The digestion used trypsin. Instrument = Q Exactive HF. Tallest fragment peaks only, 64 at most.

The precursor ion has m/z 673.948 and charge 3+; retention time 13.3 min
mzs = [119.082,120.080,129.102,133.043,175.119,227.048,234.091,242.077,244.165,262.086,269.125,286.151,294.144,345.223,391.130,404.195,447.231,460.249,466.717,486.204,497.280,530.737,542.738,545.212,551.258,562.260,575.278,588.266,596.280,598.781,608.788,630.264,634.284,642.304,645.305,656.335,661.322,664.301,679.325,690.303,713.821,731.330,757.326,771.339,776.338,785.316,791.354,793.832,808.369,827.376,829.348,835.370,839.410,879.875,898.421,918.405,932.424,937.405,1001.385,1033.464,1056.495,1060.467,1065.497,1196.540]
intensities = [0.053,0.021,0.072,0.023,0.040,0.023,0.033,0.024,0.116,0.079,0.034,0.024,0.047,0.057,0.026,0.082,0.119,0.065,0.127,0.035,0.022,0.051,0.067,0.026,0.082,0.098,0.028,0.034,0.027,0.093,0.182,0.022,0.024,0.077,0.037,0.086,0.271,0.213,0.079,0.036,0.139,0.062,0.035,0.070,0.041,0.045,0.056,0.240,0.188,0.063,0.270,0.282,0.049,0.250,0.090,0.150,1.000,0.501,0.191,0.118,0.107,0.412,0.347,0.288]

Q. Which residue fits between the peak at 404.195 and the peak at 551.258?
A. Gap: 147.063 | Match: phenylalanine (F) | Residue mass: 147.068

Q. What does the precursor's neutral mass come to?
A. Applying (m/z − 1.00728) × 3 yields 2018.822 Da.

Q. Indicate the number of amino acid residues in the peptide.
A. Number of residues: 16.

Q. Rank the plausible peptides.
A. TC(+57.02)TAC(+57.02)TEMKEEQFC(+57.02)PK, 99%

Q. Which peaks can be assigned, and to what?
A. immonium F at 120.080, y1-H2O at 129.102, immonium C(cam) at 133.043, a2 at 234.091, y2 at 244.165, b2 at 262.086, internal C(+57.02)TE at 391.130, y3 at 404.195, y4 at 551.258, y9^2 at 598.781, y5 at 679.325, y11^2 at 713.821, y12-NH3^2 at 785.316, y12^2 at 793.832, y6 at 808.369, y13^2 at 829.348, y14^2 at 879.875, y7 at 937.405, y8 at 1065.497, y9 at 1196.540

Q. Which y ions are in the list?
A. y2, y3, y4, y5, y6, y7, y8, y9, y11, y12, y13 and y14.

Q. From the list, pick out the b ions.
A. b2.